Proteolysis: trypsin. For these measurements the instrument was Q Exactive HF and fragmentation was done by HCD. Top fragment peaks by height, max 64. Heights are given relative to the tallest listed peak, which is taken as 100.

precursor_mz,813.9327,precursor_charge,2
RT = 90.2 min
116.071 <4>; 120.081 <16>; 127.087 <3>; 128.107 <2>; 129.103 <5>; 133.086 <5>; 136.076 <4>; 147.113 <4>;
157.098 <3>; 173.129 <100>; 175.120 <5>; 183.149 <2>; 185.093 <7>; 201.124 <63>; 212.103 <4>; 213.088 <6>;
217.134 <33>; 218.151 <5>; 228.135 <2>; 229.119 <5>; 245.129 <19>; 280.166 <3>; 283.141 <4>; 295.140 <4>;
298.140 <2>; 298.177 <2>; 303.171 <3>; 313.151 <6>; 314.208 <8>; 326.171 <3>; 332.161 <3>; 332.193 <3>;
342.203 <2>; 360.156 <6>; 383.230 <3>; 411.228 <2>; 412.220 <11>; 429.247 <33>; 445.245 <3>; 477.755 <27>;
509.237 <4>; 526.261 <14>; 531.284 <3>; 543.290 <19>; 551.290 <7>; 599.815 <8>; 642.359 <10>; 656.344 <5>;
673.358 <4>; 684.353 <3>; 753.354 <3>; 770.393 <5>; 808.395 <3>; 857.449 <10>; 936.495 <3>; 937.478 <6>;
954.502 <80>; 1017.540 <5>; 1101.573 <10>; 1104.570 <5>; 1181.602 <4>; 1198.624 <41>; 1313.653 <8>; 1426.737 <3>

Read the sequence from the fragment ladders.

The precursor is at m/z 813.9327, its charge is 2+, and its neutral mass is 1625.851 Da.

With water plus a proton (19.018) as the starting point, the y ladder from the C-terminus reads:
y1 147.113: +128.095 = K
y2 218.151: +71.038 = A
y3 332.193: +114.042 = N
y4 429.247: +97.054 = P
y5 543.290: +114.043 = N
y6 642.359: +99.069 = V
y(n) 954.502: +312.143 = unidentified residues
y(n) 1101.573: +147.071 = F
y(n) 1313.653: +212.080 = a gap consistent with D + P
y(n) 1426.737: +113.084 = L/I
Step from the final y ion to the whole peptide (MH+): 200.12 = a gap consistent with L/I + S, or T + V

b ladder as read from the N-terminus, with a proton (1.007) as the base:
b2 201.124: +200.117 = a gap consistent with L/I + S, or T + V
b3 314.208: +113.084 = L/I
b(n) 673.358: +359.150 = unidentified residues
b(n) 857.449: +184.091 = a gap consistent with P + S
b(n) 1198.624: +341.175 = unidentified residues

Given the precursor mass, the b ion at 857.449 and the y ion at 642.359 break bonds that are 128.06 apart: Q

From these steps alone: <gap 200.117>L<gap 212.080>F<gap 184.091>QVNPNAK. L stands for leucine or isoleucine, which have the same mass.

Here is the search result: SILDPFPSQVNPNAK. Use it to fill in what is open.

The gap of 200.117 is SI, calculated 200.116.
The gap of 212.080 is DP, calculated 212.080.
The gap of 184.091 is PS, calculated 184.085.
The whole peptide comes to 1625.841 Da, against 1625.851 measured.

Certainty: confident
Identified fragments:
147.113 y1+
218.151 y2+
332.193 y3+
429.247 y4+
543.290 y5+
642.359 y6+
954.502 y9+
477.755 y9++
1101.573 y10+
551.290 y10++
599.815 y11++
1313.653 y12+
1426.737 y13+
201.124 b2+
314.208 b3+
673.358 b6+
857.449 b8+
1198.624 b11+
129.103 y1-H2O+
412.220 y4-NH3+
526.261 y5-NH3+
936.495 y9-H2O+
937.478 y9-NH3+
411.228 b4-H2O+
173.129 a2+
157.098 internal-PS-CO
185.093 internal-PS
212.103 internal-NP
213.088 internal-DP
217.134 internal-PF-CO
228.135 internal-QV
229.119 internal-LD
245.129 internal-PF
283.141 internal-PNA
295.140 internal-PSQ-H2O
313.151 internal-PSQ
326.171 internal-LDP
332.161 internal-FPS
342.203 internal-ILD
360.156 internal-DPF
656.344 internal-PFPSQV
120.081 Imm-F